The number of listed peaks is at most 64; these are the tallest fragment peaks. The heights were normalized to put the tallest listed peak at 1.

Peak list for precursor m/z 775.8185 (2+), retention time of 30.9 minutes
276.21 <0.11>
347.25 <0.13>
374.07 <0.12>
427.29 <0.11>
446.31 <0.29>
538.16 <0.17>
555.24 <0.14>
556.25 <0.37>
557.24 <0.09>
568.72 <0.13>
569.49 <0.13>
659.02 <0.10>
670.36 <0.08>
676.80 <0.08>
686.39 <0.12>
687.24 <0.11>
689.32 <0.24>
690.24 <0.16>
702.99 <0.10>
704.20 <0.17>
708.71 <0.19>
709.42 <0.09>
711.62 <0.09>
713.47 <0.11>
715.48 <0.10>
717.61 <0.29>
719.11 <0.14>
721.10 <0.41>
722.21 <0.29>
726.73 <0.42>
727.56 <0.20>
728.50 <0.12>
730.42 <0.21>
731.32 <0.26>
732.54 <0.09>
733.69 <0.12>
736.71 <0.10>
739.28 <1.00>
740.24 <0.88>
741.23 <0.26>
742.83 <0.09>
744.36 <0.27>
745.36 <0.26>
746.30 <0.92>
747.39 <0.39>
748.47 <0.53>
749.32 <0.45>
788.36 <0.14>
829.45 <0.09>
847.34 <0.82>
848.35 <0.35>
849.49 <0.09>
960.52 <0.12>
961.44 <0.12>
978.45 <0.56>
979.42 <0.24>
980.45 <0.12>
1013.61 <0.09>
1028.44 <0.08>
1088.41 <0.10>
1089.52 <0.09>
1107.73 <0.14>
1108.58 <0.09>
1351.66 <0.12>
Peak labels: 276.21 = y2, 347.25 = y3, 446.31 = y4, 555.24 = b5-H2O, 556.25 = b5-NH3, 557.24 = b5-NH3 iso1, 689.32 = y5, 704.20 = b6, 746.30 = y6, 747.39 = y6 iso1, 788.36 = b7-NH3, 847.34 = y7, 848.35 = y7 iso1, 978.45 = y8, 979.42 = y8 iso1, 1088.41 = b9-NH3, 1351.66 = y11
Candidate sequences:
  QADEEMTGY[Phospho]VATR [90%]
Calculated monoisotopic mass: 1549.6120 Da | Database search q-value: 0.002 | Source protein: Mitogen-activated protein kinase 11 (MAPK11, Q15759) | Position in protein: 174-186 | Neutral mass: 1549.622 Da | Order taken from the database: Q1-A2, D3-E5, T12-R13

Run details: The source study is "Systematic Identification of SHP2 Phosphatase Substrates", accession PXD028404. Organism of origin: Homo sapiens. Sample conditions: strain: HEK293 SHP2 knockout; material: cells; genotype: SHP2 C459S/D425A substrate-trapping mutant; treatment: EGF; extract: global, PT66 phosphotyrosine antibody and PolyMAC enrichment. Protease: trypsin. Mass spectrometer LTQ Orbitrap Velos, fragmentation CID. Low-resolution MS/MS; allow 0.5 m/z on fragment masses.